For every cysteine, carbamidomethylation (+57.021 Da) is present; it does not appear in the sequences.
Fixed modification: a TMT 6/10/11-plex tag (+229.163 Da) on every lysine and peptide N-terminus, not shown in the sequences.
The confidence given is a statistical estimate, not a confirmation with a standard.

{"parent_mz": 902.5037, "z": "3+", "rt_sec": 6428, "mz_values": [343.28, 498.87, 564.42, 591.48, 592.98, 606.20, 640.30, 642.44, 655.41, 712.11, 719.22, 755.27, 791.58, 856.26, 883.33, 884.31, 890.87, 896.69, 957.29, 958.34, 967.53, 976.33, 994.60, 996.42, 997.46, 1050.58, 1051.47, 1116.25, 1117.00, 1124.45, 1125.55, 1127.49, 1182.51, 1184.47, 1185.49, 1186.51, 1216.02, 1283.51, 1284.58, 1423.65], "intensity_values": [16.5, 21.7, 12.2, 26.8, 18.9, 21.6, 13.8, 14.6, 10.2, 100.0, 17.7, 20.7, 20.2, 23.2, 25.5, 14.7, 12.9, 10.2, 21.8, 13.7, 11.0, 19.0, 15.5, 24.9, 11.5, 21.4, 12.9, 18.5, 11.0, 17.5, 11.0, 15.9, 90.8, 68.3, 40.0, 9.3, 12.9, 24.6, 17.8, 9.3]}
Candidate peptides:
1. LPSLDQLQGQLVGGLTHLMAQTR | 99%
Modified residues: only the fixed ones; Calculated mass: 2704.4897 Da; Backbone bonds with an ion: 16 of 22; Residues whose order the peaks leave open: P2-L4, G9-Q10, G14-L15, A20-Q21, T22-R23
Labelled peaks:
b(11)++: 712.11
y(22)++: 1182.51
y(11)+: 1184.47
y(11)+ iso1: 1185.49
b(6)+: 883.33
b(7)+: 996.42
y(12)+: 1283.51
y(7)+: 856.26
y(8)+: 957.29
b(7)++: 498.87
y(5)+: 606.20
b(18)++: 1050.58
b(5)+: 755.27
y(15)++: 791.58
y(18)++: 976.33
y(11)++: 592.98
b(19)++: 1116.25
y(12)+ iso1: 1284.58
y(6)+: 719.22
b(8)+: 1124.45
y(10)+: 1127.49
b(6)+ iso1: 884.31
y(12)++: 642.44
b(4)+: 640.30
y(8)+ iso1: 958.34
b(21)++: 1216.02
b(7)+ iso1: 997.46
b(8)+ iso1: 1125.55
b(10)++: 655.41
precursor-H2O+++: 896.69

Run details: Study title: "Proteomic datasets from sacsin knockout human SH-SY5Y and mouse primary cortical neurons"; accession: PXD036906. Species: Mus musculus. Peptides were produced with trypsin as the protease. Peptide fragmentation: CID. Fragment m/z values are accurate only to about 0.5.